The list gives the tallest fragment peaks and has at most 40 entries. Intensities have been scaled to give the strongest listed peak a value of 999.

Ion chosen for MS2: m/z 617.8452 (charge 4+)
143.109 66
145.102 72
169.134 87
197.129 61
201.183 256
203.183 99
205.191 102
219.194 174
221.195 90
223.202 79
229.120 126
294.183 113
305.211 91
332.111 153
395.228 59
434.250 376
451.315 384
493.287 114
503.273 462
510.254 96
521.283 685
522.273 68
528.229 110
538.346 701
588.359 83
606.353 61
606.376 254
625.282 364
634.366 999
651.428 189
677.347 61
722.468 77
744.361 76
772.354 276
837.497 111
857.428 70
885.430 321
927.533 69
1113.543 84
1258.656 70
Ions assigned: y1 +K[iTRAQ8plex] at 451.32; y2 +S at 538.35; y3 +L at 651.43; y4 +A at 722.47; y5 +D at 837.50; b1 +[iTRAQ8plex]-E at 434.25; b2 +S at 521.28; b3 +L at 634.37; b6 +PPV at 927.53; b9 +TDD at 1258.66; b2-H2O at 503.27; a2 at 493.29; a3 at 606.38; internal SLPP at 395.23; internal PPVTD at 510.25; internal PVTDD at 528.23; internal PPVTDD at 625.28; whole tag at 305.21
Top hit: [iTRAQ8plex]-ESLPPVTDDFLLDALSK[iTRAQ8plex] (99%)
Modifications: an iTRAQ 8-plex tag on the N-terminus and an iTRAQ 8-plex tag on K17; Chemical formula: C98[13C]14H182N24[15N]2O35; Precursor error: -6.2 ppm; Intensity explained: 67%; Protein's organism: Felis catus; Observed mass: 2467.352 Da

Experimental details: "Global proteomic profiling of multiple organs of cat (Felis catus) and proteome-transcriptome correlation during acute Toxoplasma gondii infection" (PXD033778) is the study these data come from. Species: Felis catus. Recorded for this sample: time: 7 days post-infection. The proteins had been digested by trypsin. Spectra were acquired on TripleTOF 5600.